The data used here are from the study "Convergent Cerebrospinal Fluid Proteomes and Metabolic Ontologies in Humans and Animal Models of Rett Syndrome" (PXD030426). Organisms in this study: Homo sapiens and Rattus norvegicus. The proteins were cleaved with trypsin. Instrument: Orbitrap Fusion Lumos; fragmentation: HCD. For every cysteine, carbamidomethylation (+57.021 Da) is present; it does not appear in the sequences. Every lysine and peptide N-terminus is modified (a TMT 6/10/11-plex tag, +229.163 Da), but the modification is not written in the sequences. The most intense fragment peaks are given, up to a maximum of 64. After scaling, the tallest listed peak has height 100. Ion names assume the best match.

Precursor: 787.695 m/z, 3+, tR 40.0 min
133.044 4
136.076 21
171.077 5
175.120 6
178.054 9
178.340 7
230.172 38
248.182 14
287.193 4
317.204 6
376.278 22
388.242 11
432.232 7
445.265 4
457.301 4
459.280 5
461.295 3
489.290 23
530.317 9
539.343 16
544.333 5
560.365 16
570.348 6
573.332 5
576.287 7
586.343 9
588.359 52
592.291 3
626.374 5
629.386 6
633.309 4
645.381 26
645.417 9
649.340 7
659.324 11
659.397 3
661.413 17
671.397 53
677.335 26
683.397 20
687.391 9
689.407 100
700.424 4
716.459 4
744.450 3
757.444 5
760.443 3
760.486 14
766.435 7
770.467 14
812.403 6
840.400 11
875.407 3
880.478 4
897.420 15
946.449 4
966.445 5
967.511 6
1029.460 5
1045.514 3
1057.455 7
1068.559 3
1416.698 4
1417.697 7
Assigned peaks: {"230.172": "tag ion", "677.335": "b5", "376.278": "y1", "136.076": "imm. Y", "683.397": "y4", "539.343": "y2", "897.420": "b7", "840.400": "b6", "659.324": "b5-H2O", "432.232": "b2", "576.287": "b4", "649.340": "a5", "1057.455": "b8", "766.435": "y5-CH4SO", "317.204": "b1", "967.511": "y7-CH4SO", "812.403": "a6", "626.374": "y3", "1029.460": "a8", "133.044": "imm. C(cam)", "880.478": "y6-CH4SO", "1068.559": "y8-CH4SO"}
Top candidate: SDSGTYGCTATSNM(ox)GSYK
Probability: 0.99
Modified residues: oxidation on M14
Matched intensity: 34%
Bond coverage: 11 of 17
Protein: Cell adhesion molecule 3 (CADM3, Q8N126)
Species: Homo sapiens
Observed mass: 2360.063 Da